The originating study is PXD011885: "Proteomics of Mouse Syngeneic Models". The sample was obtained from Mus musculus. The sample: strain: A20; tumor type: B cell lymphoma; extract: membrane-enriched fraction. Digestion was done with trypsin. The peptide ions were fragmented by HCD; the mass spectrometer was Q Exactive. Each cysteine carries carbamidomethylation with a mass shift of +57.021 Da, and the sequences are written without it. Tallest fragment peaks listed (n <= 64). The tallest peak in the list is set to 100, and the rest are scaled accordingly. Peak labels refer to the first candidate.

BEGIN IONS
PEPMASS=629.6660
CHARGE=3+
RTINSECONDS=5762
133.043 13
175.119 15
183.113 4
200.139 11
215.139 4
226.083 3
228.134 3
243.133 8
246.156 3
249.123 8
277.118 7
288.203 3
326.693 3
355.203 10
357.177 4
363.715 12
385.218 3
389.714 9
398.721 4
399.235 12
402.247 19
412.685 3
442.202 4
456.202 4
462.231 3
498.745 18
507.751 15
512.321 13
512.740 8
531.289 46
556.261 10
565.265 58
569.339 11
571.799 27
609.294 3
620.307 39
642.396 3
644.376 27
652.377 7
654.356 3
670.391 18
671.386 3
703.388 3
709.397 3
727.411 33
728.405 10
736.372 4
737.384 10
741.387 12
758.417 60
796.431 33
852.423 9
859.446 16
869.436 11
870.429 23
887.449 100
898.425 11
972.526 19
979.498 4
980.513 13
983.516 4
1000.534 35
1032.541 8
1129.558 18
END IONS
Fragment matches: 175.119 is y1+ +R, 288.203 is y2+ +L, 402.247 is y3+ +N, 531.289 is y4+ +E, 644.376 is y5+ +L, 758.417 is y6+ +N, 609.294 is y10++, 399.235 is b3+ +RLE, 512.321 is b4+ +L, 569.339 is b5+ +G, 670.391 is b6+ +T, 727.411 is b7+ +G, 887.449 is b8+ +C, 1000.534 is b9+ +L, 1129.558 is b10+ +E, 385.218 is y3-NH3+, 741.387 is y6-NH3+, 736.372 is y13-NH3++, 652.377 is b6-H2O+, 326.693 is b6-H2O++, 709.397 is b7-H2O+, 355.203 is b7-H2O++, 869.436 is b8-H2O+, 870.429 is b8-NH3+, 983.516 is b9-NH3+, 642.396 is a6+, 859.446 is a8+, 972.526 is a9+, 200.139 is int NL-CO, 215.139 is int LE-CO, 228.134 is int NL, 243.133 is int LE, 357.177 is int LEN, 133.043 is C(cam) immonium
Top candidate: RLELGTGCLENLENLR
Posterior probability: 0.99
Next best: none close
Elemental formula: C78H135N25O27S
Calculated monoisotopic mass: 1885.9680 Da
Intensity explained: 62%
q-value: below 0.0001
Protein: CD180 antigen (Cd180, Q62192)
Species: Mus musculus
Precursor neutral mass: 1885.976 Da